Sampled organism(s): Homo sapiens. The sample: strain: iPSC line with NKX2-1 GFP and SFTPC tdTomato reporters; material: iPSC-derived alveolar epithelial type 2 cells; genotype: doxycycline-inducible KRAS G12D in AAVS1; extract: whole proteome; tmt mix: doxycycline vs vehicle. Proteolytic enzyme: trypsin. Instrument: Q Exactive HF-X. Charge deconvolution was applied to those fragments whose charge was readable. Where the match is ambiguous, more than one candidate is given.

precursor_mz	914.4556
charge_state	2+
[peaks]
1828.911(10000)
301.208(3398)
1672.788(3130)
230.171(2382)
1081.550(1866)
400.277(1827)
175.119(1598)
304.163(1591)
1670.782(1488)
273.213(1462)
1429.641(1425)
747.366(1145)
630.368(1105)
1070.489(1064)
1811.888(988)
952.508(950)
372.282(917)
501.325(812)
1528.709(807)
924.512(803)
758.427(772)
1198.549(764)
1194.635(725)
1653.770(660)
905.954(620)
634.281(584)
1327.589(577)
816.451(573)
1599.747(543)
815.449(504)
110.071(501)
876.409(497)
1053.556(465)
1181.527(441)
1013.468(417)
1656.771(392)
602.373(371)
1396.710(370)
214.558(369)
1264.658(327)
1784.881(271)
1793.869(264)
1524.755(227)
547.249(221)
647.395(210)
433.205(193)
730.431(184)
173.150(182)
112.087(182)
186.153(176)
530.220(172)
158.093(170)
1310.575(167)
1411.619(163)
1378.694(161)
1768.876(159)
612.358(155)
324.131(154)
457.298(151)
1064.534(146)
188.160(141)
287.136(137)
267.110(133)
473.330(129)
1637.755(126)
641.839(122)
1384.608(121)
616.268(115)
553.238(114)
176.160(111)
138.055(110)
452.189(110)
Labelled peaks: y_1 +R (175.119), y_2 +E (304.163), y_3 +E (433.205), y_4 +N (547.249), y_5 +S (634.281), y_6 +L (747.366), y_7 +E (876.409), y_8 +H (1013.468), y_9 +G (1070.489), y_10 +Q (1198.549), y_11 +E (1327.589), b_1 +(+229.16)-A (301.208), b_2 +V (400.277), b_3 +T (501.325), b_4 +E (630.368), b_5 +Q (758.427), b_6 +G (815.449), b_7 +H (952.508), b_8 +E (1081.550), b_9 +L (1194.635), b_12 +SNE (1524.755), y_1-17 (158.093), y_2-17 (287.136), y_4-17 (530.220), y_5-18 (616.268), y_10-17 (1181.527), y_11-17 (1310.575), y_12-17 (1411.619), b_4-18 (612.358), b_8-17 (1064.534), b_11-17 (1378.694), a_1 (273.213), a_2 (372.282), a_3 (473.330), a_4 (602.373), a_5 (730.431), a_7 (924.512), a_8 (1053.556), HE internal (267.110), GHE internal (324.131), EQGH internal (452.189), immonium H (110.071), immonium R-17 (112.087), whole tag (230.171)
Leading candidate: (+229.16)-AVTEQGHELSNEER - high, 99%
Molecular formula: C72[13C]4H123N22[15N]O29
Precursor error: +0.3 ppm
Bond coverage: 13 of 13
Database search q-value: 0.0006
Neutral mass: 1826.897 Da
Order not shown by the fragments: none